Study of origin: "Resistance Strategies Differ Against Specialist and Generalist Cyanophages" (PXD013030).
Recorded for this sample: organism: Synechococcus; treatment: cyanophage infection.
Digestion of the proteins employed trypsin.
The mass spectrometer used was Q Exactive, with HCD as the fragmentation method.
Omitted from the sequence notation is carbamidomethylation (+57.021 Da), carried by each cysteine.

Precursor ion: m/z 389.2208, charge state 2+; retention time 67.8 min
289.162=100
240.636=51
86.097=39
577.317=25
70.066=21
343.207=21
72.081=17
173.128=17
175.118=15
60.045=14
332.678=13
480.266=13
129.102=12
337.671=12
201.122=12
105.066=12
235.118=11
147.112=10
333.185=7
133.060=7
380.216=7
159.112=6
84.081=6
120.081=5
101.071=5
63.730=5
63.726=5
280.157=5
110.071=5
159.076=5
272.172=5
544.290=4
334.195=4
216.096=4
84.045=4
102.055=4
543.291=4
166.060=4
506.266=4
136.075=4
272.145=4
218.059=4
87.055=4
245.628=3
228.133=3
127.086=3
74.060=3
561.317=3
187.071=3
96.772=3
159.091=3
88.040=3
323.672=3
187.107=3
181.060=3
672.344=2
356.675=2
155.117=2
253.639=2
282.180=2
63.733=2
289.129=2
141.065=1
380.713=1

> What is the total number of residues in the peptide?
Length: 7 residues.

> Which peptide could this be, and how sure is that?
LSPHAPR
Conf.: 0.99

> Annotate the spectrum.
  289.162 y5²⁺
  240.636 y4²⁺
  86.097 imm L/I
  577.317 y5
  70.066 imm P
  343.207 y3
  173.128 a2
  175.118 y1
  60.045 imm S
  332.678 y6²⁺
  480.266 y4
  201.122 b2
  235.118 int. PH
  380.216 parent-H2O²⁺
  110.071 imm H
  272.172 y2
  506.266 b5
  323.672 y6-H2O²⁺
  253.639 b5²⁺

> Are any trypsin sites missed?
No missed sites.

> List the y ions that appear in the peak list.
y1, y2, y3, y4, y5 and y6.

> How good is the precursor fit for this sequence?
Compared with the calculated m/z (389.2219), the error amounts to -2.9 ppm.